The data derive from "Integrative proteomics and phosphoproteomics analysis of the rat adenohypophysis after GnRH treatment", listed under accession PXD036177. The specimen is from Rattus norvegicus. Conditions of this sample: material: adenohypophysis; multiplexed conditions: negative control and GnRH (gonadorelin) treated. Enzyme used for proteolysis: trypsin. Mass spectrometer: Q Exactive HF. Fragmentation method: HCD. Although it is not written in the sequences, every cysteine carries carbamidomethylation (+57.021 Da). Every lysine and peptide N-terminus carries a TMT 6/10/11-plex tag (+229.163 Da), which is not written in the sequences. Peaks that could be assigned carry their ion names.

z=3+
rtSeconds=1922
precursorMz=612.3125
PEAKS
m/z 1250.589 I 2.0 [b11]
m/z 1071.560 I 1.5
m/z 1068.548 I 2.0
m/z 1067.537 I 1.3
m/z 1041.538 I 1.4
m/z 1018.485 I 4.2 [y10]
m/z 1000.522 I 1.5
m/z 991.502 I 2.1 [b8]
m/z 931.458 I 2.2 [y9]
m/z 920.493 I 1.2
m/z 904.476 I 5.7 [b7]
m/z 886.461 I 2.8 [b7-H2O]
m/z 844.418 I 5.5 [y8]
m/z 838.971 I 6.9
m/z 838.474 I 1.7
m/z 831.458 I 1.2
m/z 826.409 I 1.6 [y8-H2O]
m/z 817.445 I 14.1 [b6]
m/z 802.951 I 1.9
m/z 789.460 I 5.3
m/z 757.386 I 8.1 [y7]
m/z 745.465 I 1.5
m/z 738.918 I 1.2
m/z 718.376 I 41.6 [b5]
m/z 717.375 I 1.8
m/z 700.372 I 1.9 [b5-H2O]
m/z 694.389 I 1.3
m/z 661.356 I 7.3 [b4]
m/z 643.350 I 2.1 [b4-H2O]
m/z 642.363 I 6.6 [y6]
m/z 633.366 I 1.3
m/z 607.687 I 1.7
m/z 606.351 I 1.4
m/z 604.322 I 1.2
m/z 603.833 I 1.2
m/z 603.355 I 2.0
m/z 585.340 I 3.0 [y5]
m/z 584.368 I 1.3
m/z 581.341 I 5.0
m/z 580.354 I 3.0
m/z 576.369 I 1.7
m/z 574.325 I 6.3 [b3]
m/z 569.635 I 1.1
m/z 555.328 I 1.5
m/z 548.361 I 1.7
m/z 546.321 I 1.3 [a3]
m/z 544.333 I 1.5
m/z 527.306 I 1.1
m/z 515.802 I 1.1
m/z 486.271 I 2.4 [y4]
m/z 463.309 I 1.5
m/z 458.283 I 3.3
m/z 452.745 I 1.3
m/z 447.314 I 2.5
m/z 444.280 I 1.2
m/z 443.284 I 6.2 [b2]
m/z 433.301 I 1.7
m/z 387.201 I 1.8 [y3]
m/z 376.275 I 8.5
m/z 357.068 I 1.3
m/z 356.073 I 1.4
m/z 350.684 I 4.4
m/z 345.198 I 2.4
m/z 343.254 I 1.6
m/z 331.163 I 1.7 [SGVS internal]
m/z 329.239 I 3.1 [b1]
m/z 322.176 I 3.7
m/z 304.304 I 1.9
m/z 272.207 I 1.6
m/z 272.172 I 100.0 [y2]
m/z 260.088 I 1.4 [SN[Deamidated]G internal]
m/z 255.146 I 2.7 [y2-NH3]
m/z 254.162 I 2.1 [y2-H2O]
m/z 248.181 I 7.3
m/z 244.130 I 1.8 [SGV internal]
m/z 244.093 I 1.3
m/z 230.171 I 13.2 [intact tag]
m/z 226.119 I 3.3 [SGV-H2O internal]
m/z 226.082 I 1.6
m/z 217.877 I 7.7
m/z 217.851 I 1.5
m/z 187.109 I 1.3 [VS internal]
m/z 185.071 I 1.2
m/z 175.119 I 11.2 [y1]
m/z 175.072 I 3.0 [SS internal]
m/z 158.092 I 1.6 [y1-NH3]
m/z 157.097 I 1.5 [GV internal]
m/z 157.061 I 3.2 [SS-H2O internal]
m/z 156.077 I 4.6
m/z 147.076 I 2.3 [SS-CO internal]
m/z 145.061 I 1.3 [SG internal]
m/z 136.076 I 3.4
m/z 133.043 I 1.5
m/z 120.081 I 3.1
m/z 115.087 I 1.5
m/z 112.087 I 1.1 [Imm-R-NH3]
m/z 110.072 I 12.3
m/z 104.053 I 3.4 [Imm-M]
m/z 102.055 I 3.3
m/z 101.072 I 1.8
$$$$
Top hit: VNMSGVSSSN[Deamidated]GVVDPR (confidence 99%)
Mods: deamidation on N10; Chemical formula: C72[13C]4H128N21[15N]O28S; Precursor error: +3.4 ppm